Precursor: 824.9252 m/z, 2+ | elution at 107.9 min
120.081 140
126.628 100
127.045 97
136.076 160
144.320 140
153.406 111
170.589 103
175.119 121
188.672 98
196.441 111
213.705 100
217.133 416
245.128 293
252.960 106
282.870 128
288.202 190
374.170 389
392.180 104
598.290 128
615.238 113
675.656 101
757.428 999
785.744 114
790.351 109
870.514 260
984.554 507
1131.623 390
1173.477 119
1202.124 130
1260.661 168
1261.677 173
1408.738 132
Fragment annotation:
mz,ion
175.119,y1 +R
288.202,y2 +I
757.428,y7
870.514,y8 +I
984.554,y9 +N
1131.623,y10 +F
1260.661,y11 +E
217.133,internal PF-28
245.128,internal PF
374.170,internal PFE
120.081,imm. F
What it could be:
- GSPFEFNIGQGQVIR, probability 0.99
Formula: C74H113N21O22
Theoretical neutral mass: 1647.8369 Da
Error: -0.6 ppm
Matched intensity: 61%
Bond coverage: 7 of 14
Neutral mass: 1647.836 Da
Order not fixed by the main ion series: G1-F4, G9-V13

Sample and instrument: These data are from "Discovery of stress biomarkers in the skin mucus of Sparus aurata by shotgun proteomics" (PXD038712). Source organism: Sparus aurata. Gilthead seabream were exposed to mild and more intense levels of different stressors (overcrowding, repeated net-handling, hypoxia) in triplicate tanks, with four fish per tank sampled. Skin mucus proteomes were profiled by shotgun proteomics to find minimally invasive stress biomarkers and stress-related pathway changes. Sample details: material: skin mucus; treatment: hypoxia. The proteins had been digested by trypsin. The data come from Q Exactive.